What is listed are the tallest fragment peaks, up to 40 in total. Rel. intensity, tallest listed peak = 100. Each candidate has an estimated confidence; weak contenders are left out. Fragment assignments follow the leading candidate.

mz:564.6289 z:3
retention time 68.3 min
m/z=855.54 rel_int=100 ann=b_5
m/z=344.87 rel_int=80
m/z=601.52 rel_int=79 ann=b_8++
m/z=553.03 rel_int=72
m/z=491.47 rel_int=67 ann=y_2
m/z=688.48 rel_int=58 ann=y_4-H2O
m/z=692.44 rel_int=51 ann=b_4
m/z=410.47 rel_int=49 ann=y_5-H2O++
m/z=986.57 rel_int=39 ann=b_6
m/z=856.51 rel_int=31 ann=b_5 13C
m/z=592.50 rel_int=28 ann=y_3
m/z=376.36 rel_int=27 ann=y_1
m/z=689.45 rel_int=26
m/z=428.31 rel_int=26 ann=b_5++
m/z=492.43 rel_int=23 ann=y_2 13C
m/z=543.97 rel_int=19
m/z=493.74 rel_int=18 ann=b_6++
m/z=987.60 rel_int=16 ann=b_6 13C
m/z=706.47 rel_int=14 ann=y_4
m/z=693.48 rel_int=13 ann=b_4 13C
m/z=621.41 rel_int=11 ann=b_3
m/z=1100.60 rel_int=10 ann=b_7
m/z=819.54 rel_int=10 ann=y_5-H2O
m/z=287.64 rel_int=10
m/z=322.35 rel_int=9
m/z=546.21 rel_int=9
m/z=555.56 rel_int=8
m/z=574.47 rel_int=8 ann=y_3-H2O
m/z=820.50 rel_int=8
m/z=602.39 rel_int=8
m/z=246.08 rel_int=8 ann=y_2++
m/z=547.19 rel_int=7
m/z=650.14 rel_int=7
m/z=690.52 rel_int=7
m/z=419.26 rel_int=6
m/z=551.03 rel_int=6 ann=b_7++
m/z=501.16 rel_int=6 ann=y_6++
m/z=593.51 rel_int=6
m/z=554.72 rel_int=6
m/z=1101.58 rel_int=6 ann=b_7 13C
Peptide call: [TMT6plex]-EYVAYMNTDK[TMT6plex]
Confidence in the match: near certain
Mods: a TMT 6/10/11-plex tag on the N-terminus and a TMT 6/10/11-plex tag on K10; Chemical formula: C70[13C]8H120N14[15N]2O23S; Calculated mass: 1690.8642 Da; Precursor error: +0.4 ppm; Explained intensity: 71%; Bonds covered: 7 of 9; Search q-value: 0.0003; Residues whose order the peaks leave open: E1-V3

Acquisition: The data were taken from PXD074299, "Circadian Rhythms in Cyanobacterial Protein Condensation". Source species: Synechococcus elongatus PCC 7942 = FACHB-805. Sample details: strain: PCC 7942; time: dawn; extract: insoluble pellet fraction. Protease: trypsin. How were the spectra acquired? On Orbitrap Fusion Lumos, using CID. Fragment masses are of low resolution, good to about 0.5 m/z.